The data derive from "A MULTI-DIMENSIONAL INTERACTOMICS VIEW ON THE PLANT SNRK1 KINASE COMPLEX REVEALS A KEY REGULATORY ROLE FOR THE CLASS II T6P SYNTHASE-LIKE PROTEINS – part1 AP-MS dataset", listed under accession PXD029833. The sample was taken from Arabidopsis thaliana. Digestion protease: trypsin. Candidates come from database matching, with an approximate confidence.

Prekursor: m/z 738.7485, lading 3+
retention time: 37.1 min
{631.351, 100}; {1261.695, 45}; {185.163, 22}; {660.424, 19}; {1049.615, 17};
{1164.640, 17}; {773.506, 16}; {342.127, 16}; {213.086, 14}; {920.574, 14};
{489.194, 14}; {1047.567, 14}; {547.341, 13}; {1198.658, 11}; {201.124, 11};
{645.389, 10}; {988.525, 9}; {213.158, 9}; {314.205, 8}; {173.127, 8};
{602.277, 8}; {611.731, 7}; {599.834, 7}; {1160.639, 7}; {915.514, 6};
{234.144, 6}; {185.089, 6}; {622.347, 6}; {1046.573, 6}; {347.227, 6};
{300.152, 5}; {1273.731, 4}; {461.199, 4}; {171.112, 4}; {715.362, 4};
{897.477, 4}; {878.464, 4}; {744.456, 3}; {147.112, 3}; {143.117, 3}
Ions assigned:
143.117: a2
147.112: y1
171.112: b2
300.152: b3
347.227: y3
599.834: y11++
645.389: y6
744.456: y7
988.525: y9
1198.658: y11
Proposed peptide: GLEVLYLVEPIDEVAVQSLK
Confidence: 90%
Formula: C102H168N22O32 | Theoretical neutral mass: 2213.2195 Da | Matched intensity: 12% | Order not shown by the fragments: G1-L2, V4-E9, P10-I11, D12-E13, A15-Q17, S18-L19